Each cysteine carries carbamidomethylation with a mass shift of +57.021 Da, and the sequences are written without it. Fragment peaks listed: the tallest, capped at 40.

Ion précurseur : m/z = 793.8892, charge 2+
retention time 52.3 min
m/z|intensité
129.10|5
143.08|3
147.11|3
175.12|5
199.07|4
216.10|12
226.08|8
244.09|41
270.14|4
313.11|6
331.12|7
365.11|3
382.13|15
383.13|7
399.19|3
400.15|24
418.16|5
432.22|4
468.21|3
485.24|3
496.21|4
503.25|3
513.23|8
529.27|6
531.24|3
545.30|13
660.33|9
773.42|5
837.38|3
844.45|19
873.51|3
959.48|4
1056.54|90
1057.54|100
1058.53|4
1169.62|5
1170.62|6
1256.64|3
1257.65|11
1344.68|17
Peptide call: NESSLPDALDIQER
Conf.: 0.99
Mods: none
Formula: C65H107N19O27
Mass error: +3.4 ppm
Share of listed intensity explained: 79%
Bond coverage: 11 of 13
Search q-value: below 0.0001
Measured neutral mass: 1585.764 Da
Order not shown by the fragments: N1-E2, Q12-E13
Peak identities: 1057.54 y9 13C, 1056.54 y9, 244.09 b2, 400.15 b4-H2O, 844.45 y7, 545.30 y4, 216.10 a2, 660.33 y5, 513.23 b5-H2O, 226.08 b2-H2O, 331.12 b3, 1170.62 y10 13C, 313.11 b3-H2O, 418.16 b4, 1169.62 y10, 175.12 y1, 773.42 y6, 959.48 y8, 432.22 y3, 531.24 b5, 1256.64 y11, 503.25 a5

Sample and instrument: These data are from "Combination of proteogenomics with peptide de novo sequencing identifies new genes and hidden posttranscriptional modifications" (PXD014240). Species sampled: Sordaria macrospora. The sample: strain: R19027 (wild type); genotype: wild type; genome: PRJNA391581; material: mycelium; time: 7 days; medium: BMM liquid medium; method: trypsin digestion, pH 8. Digestion: trypsin.